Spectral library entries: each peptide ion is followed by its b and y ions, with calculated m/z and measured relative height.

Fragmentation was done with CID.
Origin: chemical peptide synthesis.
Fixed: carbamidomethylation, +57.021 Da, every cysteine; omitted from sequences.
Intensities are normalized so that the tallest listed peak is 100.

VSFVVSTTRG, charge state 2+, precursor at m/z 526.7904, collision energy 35
> 187.11 3.0 = b2
> 232.14 3.0 = y2
> 333.19 8.0 = y3
> 334.18 12.0 = b3
> 433.24 45.0 = b4
> 434.24 26.0 = y4
> 477.26 4.0 = y9++
> 489.27 100.0 = b9++
> 521.27 30.0 = y5
> 532.31 5.0 = b5
> 619.34 8.0 = b6
> 620.34 64.0 = y6
> 719.40 16.0 = y7
> 720.39 7.0 = b7
> 821.44 2.0 = b8
> 866.47 15.0 = y8
> 953.51 4.0 = y9

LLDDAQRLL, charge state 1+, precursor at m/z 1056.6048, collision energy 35
> 401.29 2.0 = y3
> 528.27 2.0 = b5
> 529.35 2.0 = y4
> 600.38 99.0 = y5
> 656.33 3.0 = b6
> 715.41 100.0 = y6
> 812.43 34.0 = b7
> 830.44 9.0 = y7
> 925.51 18.0 = b8
> 943.52 26.0 = y8

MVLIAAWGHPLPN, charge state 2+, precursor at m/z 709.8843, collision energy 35
> 230.11 27.0 = y2
> 231.12 9.0 = b2
> 343.20 1.0 = y3
> 344.20 16.0 = b3
> 440.25 10.0 = y4
> 457.28 11.0 = b4
> 481.75 1.0 = y9++
> 528.32 16.0 = b5
> 538.79 2.0 = b10++
> 577.31 9.0 = y5
> 595.33 19.0 = b11++
> 599.36 29.0 = b6
> 634.33 66.0 = y6
> 643.86 9.0 = b12++
> 644.36 9.0 = y12++
> 785.44 36.0 = b7
> 820.41 48.0 = y7
> 842.46 9.0 = b8
> 891.45 49.0 = y8
> 962.48 57.0 = y9
> 979.52 19.0 = b9
> 1075.57 17.0 = y10
> 1076.57 8.0 = b10
> 1188.65 11.0 = y11
> 1189.66 100.0 = b11

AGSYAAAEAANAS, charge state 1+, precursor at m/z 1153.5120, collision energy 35
> 521.24 2.0 = b6
> 592.27 2.0 = b7
> 633.28 1.0 = y7
> 704.32 2.0 = y8
> 721.32 6.0 = b8
> 775.36 1.0 = y9
> 792.35 11.0 = b9
> 863.39 18.0 = b10
> 977.43 20.0 = b11
> 1048.47 100.0 = b12
> 1082.47 1.0 = y12

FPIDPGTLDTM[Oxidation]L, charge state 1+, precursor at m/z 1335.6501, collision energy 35
> 473.24 2.0 = b4
> 570.29 1.0 = b5
> 608.30 2.0 = y5
> 627.31 3.0 = b6
> 709.34 2.0 = y6
> 728.36 7.0 = b7
> 766.37 2.0 = y7
> 841.45 20.0 = b8
> 863.42 100.0 = y8
> 956.47 34.0 = b9
> 978.44 20.0 = y9
> 1057.52 15.0 = b10
> 1091.53 5.0 = y10
> 1188.58 4.0 = y11
> 1204.56 29.0 = b11

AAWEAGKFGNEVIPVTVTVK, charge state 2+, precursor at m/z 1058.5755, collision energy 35
> 329.16 1.0 = b3
> 347.23 6.0 = y3
> 446.30 4.0 = y4
> 458.20 4.0 = b4
> 529.24 7.0 = b5
> 547.34 11.0 = y5
> 581.27 2.0 = b11++
> 586.26 6.0 = b6
> 630.80 1.0 = b12++
> 646.41 1.0 = y6
> 687.35 2.0 = b13++
> 714.36 8.0 = b7
> 735.87 1.0 = b14++
> 743.47 100.0 = y7
> 765.95 7.0 = y14++
> 785.41 2.0 = b15++
> 794.46 8.0 = y15++
> 829.98 7.0 = y16++
> 856.55 19.0 = y8
> 861.43 23.0 = b8
> 885.46 2.0 = b17++
> 894.50 7.0 = y17++
> 918.45 6.0 = b9
> 955.62 13.0 = y9
> 985.52 2.0 = b19++
> 987.54 13.0 = y18++
> 1023.06 1.0 = y19++
> 1032.49 5.0 = b10
> 1084.66 8.0 = y10
> 1161.53 7.0 = b11
> 1198.70 8.0 = y11
> 1255.73 39.0 = y12
> 1260.60 10.0 = b12
> 1373.68 68.0 = b13
> 1402.79 41.0 = y13
> 1530.89 4.0 = y14
> 1569.81 7.0 = b15
> 1587.91 8.0 = y15
> 1658.95 3.0 = y16
> 1670.85 3.0 = b16
> 1769.92 5.0 = b17

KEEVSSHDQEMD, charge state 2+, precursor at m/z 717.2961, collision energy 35
> 258.14 3.0 = b2
> 265.09 3.0 = y2
> 387.19 2.0 = b3
> 456.71 4.0 = b8++
> 486.26 7.0 = b4
> 520.74 9.0 = b9++
> 522.19 5.0 = y4
> 573.29 4.0 = b5
> 585.26 41.0 = b10++
> 637.21 5.0 = y5
> 650.78 100.0 = b11++
> 660.32 11.0 = b6
> 774.27 8.0 = y6
> 797.38 14.0 = b7
> 861.30 9.0 = y7
> 912.41 26.0 = b8
> 948.34 17.0 = y8
> 1040.46 9.0 = b9
> 1047.40 6.0 = y9
> 1169.51 9.0 = b10
> 1176.45 5.0 = y10
> 1305.49 6.0 = y11

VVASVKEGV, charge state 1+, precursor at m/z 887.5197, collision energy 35
> 357.21 9.0 = b4
> 432.25 35.0 = y4
> 456.28 19.0 = b5
> 531.31 12.0 = y5
> 584.38 10.0 = b6
> 618.35 18.0 = y6
> 689.38 21.0 = y7
> 713.42 100.0 = b7
> 770.44 33.0 = b8
> 788.45 5.0 = y8

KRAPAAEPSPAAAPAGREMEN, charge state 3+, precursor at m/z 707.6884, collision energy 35
> 362.71 2.0 = b7++
> 411.24 2.0 = b8++
> 452.20 19.0 = y8++
> 453.29 2.0 = b4
> 454.75 4.0 = b9++
> 487.72 3.0 = y9++
> 538.80 8.0 = b11++
> 558.76 5.0 = y11++
> 574.31 21.0 = b12++
> 595.37 4.0 = b6
> 607.29 19.0 = y12++
> 609.83 100.0 = b13++
> 650.80 3.0 = y13++
> 658.36 6.0 = b14++
> 678.29 3.0 = y5
> 693.88 5.0 = b15++
> 699.33 13.0 = y14++
> 724.41 15.0 = b7
> 735.31 5.0 = y6
> 763.85 2.0 = y15++
> 799.37 1.0 = y16++
> 806.35 3.0 = y7
> 821.46 1.0 = b8
> 864.96 2.0 = b18++
> 903.40 69.0 = y8
> 908.49 7.0 = b9
> 930.48 8.0 = b19++
> 974.44 12.0 = y9
> 995.00 14.0 = b20++
> 996.98 4.0 = y20++
> 1045.47 5.0 = y10
> 1076.58 1.0 = b11
> 1116.51 1.0 = y11
> 1147.62 2.0 = b12
> 1213.56 3.0 = y12
> 1218.66 8.0 = b13

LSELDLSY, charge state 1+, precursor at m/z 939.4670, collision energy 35
> 330.17 7.0 = b3
> 382.20 2.0 = y3
> 443.25 7.0 = b4
> 497.22 6.0 = y4
> 558.28 43.0 = b5
> 610.31 12.0 = y5
> 671.36 85.0 = b6
> 739.35 6.0 = y6
> 758.39 100.0 = b7
> 826.38 2.0 = y7

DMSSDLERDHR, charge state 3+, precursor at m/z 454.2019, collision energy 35
> 247.07 7.0 = b2
> 312.18 7.0 = y2
> 413.22 2.0 = y6++
> 470.73 2.0 = y7++
> 514.25 11.0 = y8++
> 525.21 1.0 = b9++
> 557.77 100.0 = y9++
> 623.29 7.0 = y10++

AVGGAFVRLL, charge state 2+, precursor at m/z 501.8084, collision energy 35
> 171.11 13.0 = b2
> 228.13 3.0 = b3
> 245.19 9.0 = y2
> 285.16 4.0 = b4
> 324.22 1.0 = y5++
> 356.19 23.0 = b5
> 359.73 2.0 = y6++
> 379.72 11.0 = b8++
> 388.24 2.0 = y7++
> 401.29 26.0 = y3
> 416.76 23.0 = y8++
> 436.26 19.0 = b9++
> 466.29 9.0 = y9++
> 602.33 16.0 = b7
> 647.42 64.0 = y5
> 718.46 15.0 = y6
> 758.43 15.0 = b8
> 775.48 9.0 = y7
> 832.50 100.0 = y8
> 871.51 9.0 = b9

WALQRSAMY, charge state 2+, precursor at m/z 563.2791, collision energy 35
> 182.08 38.5 = y1
> 258.12 38.5 = b2
> 313.12 33.3 = y2
> 314.15 5.1 = y5++
> 371.21 17.9 = b3
> 378.18 12.8 = y6++
> 384.16 7.7 = y3
> 407.22 28.2 = b7++
> 434.72 28.2 = y7++
> 470.24 10.3 = y8++
> 471.19 7.7 = y4
> 472.74 97.4 = b8++
> 499.27 12.8 = b4
> 627.29 41.0 = y5
> 655.37 23.1 = b5
> 742.40 15.4 = b6
> 755.35 100.0 = y6
> 813.44 92.3 = b7
> 868.43 94.9 = y7
> 939.47 20.5 = y8
> 944.48 74.4 = b8

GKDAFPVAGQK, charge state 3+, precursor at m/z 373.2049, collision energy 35
> 147.11 2.0 = y1
> 186.12 1.0 = b2
> 202.12 8.0 = y4++
> 260.13 27.0 = b5++
> 300.18 100.0 = y6++
> 301.15 27.0 = b3
> 308.66 53.0 = b6++
> 332.19 25.0 = y3
> 358.19 94.0 = b7++
> 393.71 27.0 = b8++
> 403.23 99.0 = y4
> 422.22 2.0 = b9++
> 466.75 3.0 = y9++
> 486.25 2.0 = b10++
> 502.30 30.0 = y5
> 519.26 45.0 = b5
> 530.79 1.0 = y10++
> 599.35 26.0 = y6
> 616.31 5.0 = b6
> 715.38 4.0 = b7